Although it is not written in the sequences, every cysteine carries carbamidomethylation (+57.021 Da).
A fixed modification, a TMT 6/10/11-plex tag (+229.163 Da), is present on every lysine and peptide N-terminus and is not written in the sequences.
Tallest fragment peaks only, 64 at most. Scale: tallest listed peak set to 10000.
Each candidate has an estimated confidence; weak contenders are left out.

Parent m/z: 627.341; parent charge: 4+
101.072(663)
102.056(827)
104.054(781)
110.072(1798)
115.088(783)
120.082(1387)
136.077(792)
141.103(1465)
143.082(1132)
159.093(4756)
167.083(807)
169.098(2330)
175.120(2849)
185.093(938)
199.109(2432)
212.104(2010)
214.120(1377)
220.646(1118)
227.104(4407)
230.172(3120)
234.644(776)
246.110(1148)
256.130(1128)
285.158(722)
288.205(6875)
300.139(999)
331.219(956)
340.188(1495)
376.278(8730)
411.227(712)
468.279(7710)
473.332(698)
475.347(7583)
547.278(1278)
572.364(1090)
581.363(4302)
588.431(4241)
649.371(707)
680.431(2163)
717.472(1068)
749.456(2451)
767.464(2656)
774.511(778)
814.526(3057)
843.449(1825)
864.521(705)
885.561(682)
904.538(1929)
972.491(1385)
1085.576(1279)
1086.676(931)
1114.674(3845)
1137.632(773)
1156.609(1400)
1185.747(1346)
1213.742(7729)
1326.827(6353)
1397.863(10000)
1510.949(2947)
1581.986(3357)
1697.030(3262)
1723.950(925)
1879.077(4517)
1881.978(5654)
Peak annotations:
* 102.056 = immonium E
* 104.054 = immonium M
* 110.072 = immonium H
* 120.082 = immonium F
* 175.120 = y1
* 214.120 = int. AAA
* 230.172 = whole tag
* 234.644 = b2^2
* 256.130 = int. SPA
* 285.158 = int. AAAA
* 288.205 = y2
* 300.139 = int. PAM
* 331.219 = b1
* 468.279 = b2
* 581.363 = b3
* 649.371 = y5
* 680.431 = b4
* 749.456 = b5-H2O
* 767.464 = b5
* 843.449 = y7
* 864.521 = b6
* 972.491 = y8
* 1085.576 = y9
* 1137.632 = b9
* 1156.609 = y10
Candidate peptides:
1) THLVSPAMAAAAAIEGHFVDIR, near certain, 99%
Calculated monoisotopic mass: 2505.3365 Da
Source protein: 3-isopropylmalate dehydratase large subunit (leuC3, Q0K8G8)
Position in protein: 445-466
Organism: Cupriavidus necator
Neutral mass: 2505.335 Da
Residues whose order the peaks leave open: A7-A9, G16-H17, F18-D20

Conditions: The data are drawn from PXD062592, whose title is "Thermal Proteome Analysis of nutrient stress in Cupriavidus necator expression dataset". The sample originates from Cupriavidus necator H16. Sample conditions: strain: H16; material: cells. Peptides were produced with trypsin as the protease. MS instrument: Q Exactive. The software merged each recognised isotope cluster into one peak at charge 1.